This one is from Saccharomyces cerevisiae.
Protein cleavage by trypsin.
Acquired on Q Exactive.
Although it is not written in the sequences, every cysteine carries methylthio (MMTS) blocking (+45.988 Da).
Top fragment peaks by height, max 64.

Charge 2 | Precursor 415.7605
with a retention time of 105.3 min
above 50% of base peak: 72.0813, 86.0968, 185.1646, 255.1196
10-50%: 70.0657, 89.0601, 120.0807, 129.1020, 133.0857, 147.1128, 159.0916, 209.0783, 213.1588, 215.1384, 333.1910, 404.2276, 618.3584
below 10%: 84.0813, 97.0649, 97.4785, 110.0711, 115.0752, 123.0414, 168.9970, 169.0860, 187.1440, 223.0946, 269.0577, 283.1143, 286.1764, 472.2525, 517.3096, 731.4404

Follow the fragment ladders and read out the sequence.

Precursor: m/z 415.7605; charge: 2+; neutral mass: 829.506 Da.

The y-ion series, read from the C-terminus, with a start of 19.018 (water plus a proton):
y1 147.1128: +128.0950 = K
y2 333.1910: +186.0782 = W
y3 404.2276: +71.0366 = A
y4 517.3096: +113.0820 = L/I
y5 618.3584: +101.0488 = T
y6 731.4404: +113.0820 = L/I
From the final y ion to the full peptide (MH+): 99.07 = V

Matched peptide: VLTLAWK. Calculated mass: 829.506 Da. Telling L from I takes more than these masses.

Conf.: confident, 99%
Fragment matches:
147.1128: y1 +K
333.1910: y2 +W
404.2276: y3 +A
517.3096: y4 +L
618.3584: y5 +T
731.4404: y6 +L
213.1588: b2 +VL
129.1020: y1-H2O
185.1646: a2
187.1440: internal-LT-CO
215.1384: internal-LT
286.1764: internal-TLA
472.2525: internal-TLAW
72.0813: immonium V
84.0813: immonium K-NH3
86.0968: immonium L/I
159.0916: immonium W